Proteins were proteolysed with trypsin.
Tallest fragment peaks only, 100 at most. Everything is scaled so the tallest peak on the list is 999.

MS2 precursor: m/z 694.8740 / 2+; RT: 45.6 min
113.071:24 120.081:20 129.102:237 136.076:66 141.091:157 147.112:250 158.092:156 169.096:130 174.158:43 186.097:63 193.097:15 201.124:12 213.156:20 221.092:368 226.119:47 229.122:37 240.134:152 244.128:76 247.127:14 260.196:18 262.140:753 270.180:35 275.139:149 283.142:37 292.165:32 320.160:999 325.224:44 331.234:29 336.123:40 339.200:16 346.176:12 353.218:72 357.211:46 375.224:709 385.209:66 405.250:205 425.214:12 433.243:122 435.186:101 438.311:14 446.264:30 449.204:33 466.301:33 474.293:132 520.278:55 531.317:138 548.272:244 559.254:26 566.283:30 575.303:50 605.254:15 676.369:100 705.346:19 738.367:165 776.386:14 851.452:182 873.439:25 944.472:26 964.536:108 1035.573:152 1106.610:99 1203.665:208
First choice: NAPAALLYEDALK
Probability: 99%
Could also be: none close
Modified residues: none; Chemical formula: C63H101N15O20; Calculated monoisotopic mass: 1387.7347 Da; Precursor error: -0.9 ppm; Backbone bonds with an ion: 11 of 12; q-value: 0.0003; Precursor neutral mass: 1387.733 Da
Annotated peaks: 129.102 y1-H2O+, 136.076 Y immonium, 147.112 y1+, 158.092 a2+, 240.134 int(APA), 260.196 y2+, 283.142 b3+, 331.234 y3+, 353.218 int(PAAL), 425.214 b5+, 446.264 y4+, 466.301 int(PAALL), 575.303 y5+, 738.367 y6+, 851.452 y7+, 964.536 y8+, 1035.573 y9+, 1106.610 y10+, 1203.665 y11+